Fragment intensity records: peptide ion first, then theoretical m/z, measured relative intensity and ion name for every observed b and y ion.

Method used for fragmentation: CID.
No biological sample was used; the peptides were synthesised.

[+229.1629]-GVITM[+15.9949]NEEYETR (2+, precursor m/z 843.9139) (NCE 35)
(276.167,35.60) [y2]
(287.192,22.03) [b1]
(386.260,67.77) [b2]
(405.209,6.78) [y3]
(470.704,1.70) [y7++]
(499.344,83.06) [b3]
(544.222,1.70) [y8++]
(568.273,100.00) [y4]
(594.745,1.70) [y9++]
(600.392,35.60) [b4]
(651.288,3.39) [y10++]
(697.315,61.04) [y5]
(700.822,10.17) [y11++]
(747.427,27.12) [b5]
(826.358,96.63) [y6]
(861.470,13.56) [b6]
(940.401,27.12) [y7]
(990.513,40.67) [b7]
(1087.436,13.56) [y8]
(1119.555,72.90) [b8]
(1188.484,47.46) [y9]
(1282.619,20.34) [b9]
(1301.568,40.67) [y10]
(1400.636,6.78) [y11]
(1411.661,50.83) [b10]
(1512.709,18.64) [b11]

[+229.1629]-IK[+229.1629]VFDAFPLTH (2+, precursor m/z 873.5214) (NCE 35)
(257.124,3.51) [y2]
(343.254,89.45) [b1]
(370.208,1.75) [y3]
(467.261,38.60) [y4]
(531.342,100.00) [b5++]
(566.860,19.30) [b6++]
(614.330,14.04) [y5]
(640.394,70.17) [b7++]
(685.367,56.15) [y6]
(688.921,35.08) [b8++]
(700.512,19.30) [b2]
(702.398,8.77) [y10++]
(745.463,78.96) [b9++]
(795.987,78.96) [b10++]
(799.581,24.56) [b3]
(800.394,12.28) [y7]
(946.649,5.26) [b4]
(947.462,5.26) [y8]
(1046.531,3.51) [y9]
(1061.676,80.71) [b5]
(1132.713,17.54) [b6]
(1279.781,100.00) [b7]
(1403.788,3.51) [y10]
(1489.918,15.78) [b9]
(1590.966,26.32) [b10]

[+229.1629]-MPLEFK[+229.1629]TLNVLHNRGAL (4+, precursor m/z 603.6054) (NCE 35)
(334.185,17.00) [y6++]
(361.211,17.00) [b1]
(390.727,10.00) [y7++]
(403.235,2.00) [y11+++]
(416.262,4.00) [y4]
(440.262,7.00) [y8++]
(458.263,5.00) [b2]
(497.283,7.00) [y9++]
(522.321,7.00) [y12+++]
(530.305,36.01) [y5]
(553.825,15.00) [y10++]
(571.348,85.01) [b3]
(614.358,1.00) [y14+++]
(628.039,12.00) [b12+++]
(652.053,3.00) [y15+++]
(653.386,46.00) [b7++]
(666.053,5.00) [b13+++]
(667.363,79.00) [y6]
(684.404,16.00) [y16+++]
(700.390,23.00) [b4]
(709.928,30.00) [b8++]
(718.087,11.00) [b14+++]
(737.094,4.00) [b15+++]
(760.773,26.00) [b16+++]
(766.949,100.00) [b9++]
(780.448,34.01) [y7]
(782.978,8.00) [y12++]
(816.483,70.02) [b10++]
(847.459,2.00) [b5]
(856.512,2.00) [y13++]
(873.025,38.99) [b11++]
(879.516,8.00) [y8]
(921.033,2.00) [y14++]
(977.575,3.00) [y15++]
(993.559,18.99) [y9]
(1106.643,1.00) [y10]

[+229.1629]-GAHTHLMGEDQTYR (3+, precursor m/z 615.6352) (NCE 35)
(175.119,3.12) [y1]
(248.147,12.50) [b3++]
(284.148,2.08) [y4++]
(287.192,3.12) [b1]
(298.671,7.29) [b4++]
(338.182,12.50) [y2]
(358.229,48.95) [b2]
(367.201,87.50) [b5++]
(406.183,2.08) [y6++]
(423.743,100.00) [b6++]
(439.230,5.21) [y3]
(489.263,28.12) [b7++]
(495.288,30.20) [b3]
(500.214,4.17) [y8++]
(517.774,12.50) [b8++]
(556.756,6.25) [y9++]
(567.289,41.67) [y4]
(582.295,38.55) [b9++]
(596.335,41.67) [b4]
(625.285,12.50) [y10++]
(639.809,42.70) [b10++]
(675.809,12.50) [y11++]
(682.315,17.71) [y5]
(703.838,9.38) [b11++]
(733.394,11.46) [b5]
(744.338,5.21) [y12++]
(754.362,13.54) [b12++]
(811.358,11.46) [y6]
(835.893,10.42) [b13++]
(846.478,4.17) [b6]
(868.380,80.22) [y7]
(999.420,94.78) [y8]
(1112.504,32.30) [y9]

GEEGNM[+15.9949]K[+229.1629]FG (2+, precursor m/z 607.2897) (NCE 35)
(187.071,6.00) [b2]
(223.108,8.00) [y2]
(316.114,6.00) [b3]
(364.204,3.00) [y4++]
(373.135,2.00) [b4]
(421.226,5.00) [y5++]
(449.736,12.00) [y6++]
(487.178,56.01) [b5]
(496.239,35.01) [b7++]
(514.258,75.00) [y7++]
(569.774,100.00) [b8++]
(578.779,18.01) [y8++]
(580.366,56.01) [y3]
(634.214,8.00) [b6]
(727.401,21.00) [y4]
(841.444,8.00) [y5]
(898.465,28.00) [y6]
(991.472,7.00) [b7]
(1027.508,4.00) [y7]

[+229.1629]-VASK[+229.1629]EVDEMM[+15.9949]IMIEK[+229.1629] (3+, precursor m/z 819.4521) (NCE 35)
(376.276,5.00) [y1]
(487.308,3.00) [b3]
(505.318,5.00) [y2]
(536.842,2.00) [b6++]
(594.355,15.00) [b7++]
(618.402,5.00) [y3]
(658.877,6.00) [b8++]
(749.443,9.00) [y4]
(797.915,100.00) [b10++]
(854.457,9.00) [b11++]
(862.527,4.00) [y5]
(919.977,6.00) [b12++]
(976.519,3.00) [b13++]
(1009.562,2.00) [y6]
(1041.040,2.00) [b14++]
(1064.559,2.00) [y14++]
(1140.603,1.00) [y7]
(1269.645,2.00) [y8]

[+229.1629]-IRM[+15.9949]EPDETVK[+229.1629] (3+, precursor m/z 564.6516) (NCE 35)
(376.276,15.38) [y1]
(388.220,23.07) [b4++]
(475.344,7.69) [y2]
(494.260,100.00) [b6++]
(576.392,7.69) [y3]
(705.434,46.14) [y4]
(917.514,15.38) [y6]

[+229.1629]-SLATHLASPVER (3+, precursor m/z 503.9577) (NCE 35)
(175.119,6.25) [y1]
(370.219,100.00) [b5++]
(426.761,75.00) [b6++]
(430.286,6.25) [b2]
(454.751,12.50) [y8++]
(462.279,43.75) [b7++]
(587.315,43.75) [y5]
(597.336,12.50) [y11++]
(602.371,43.75) [b4]
(603.856,18.75) [b10++]
(658.352,100.00) [y6]
(668.377,12.50) [b11++]
(739.430,12.50) [b5]
(771.436,37.50) [y7]

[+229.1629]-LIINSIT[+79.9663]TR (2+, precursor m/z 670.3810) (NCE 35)
(276.167,100.00) [y2]
(329.152,3.28) [y5++]
(343.254,22.96) [b1]
(456.338,22.96) [b2]
(457.181,9.84) [y3]
(499.258,16.39) [y8++]
(569.422,13.12) [b3]
(570.265,14.76) [y4]
(657.297,8.20) [y5]
(683.465,14.76) [b4]
(770.497,8.20) [b5]
(771.340,14.76) [y6]
(883.581,16.39) [b6]
(884.424,22.96) [y7]
(997.508,22.96) [y8]
(1064.595,3.28) [b7]
(1165.643,6.56) [b8]

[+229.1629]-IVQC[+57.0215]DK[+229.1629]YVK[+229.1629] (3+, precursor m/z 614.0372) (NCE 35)
(343.254,10.00) [b1]
(376.276,10.00) [y1]
(442.323,4.00) [b2]
(475.344,6.00) [y2]
(498.336,100.00) [y4++]
(555.850,5.00) [y5++]
(570.381,14.00) [b3]
(601.852,7.00) [b6++]
(635.865,5.00) [y6++]
(638.407,5.00) [y3]
(683.384,8.00) [b7++]
(699.894,8.00) [y7++]
(730.412,2.00) [b4]
(732.918,10.00) [b8++]
(749.429,33.01) [y8++]
(845.439,32.01) [b5]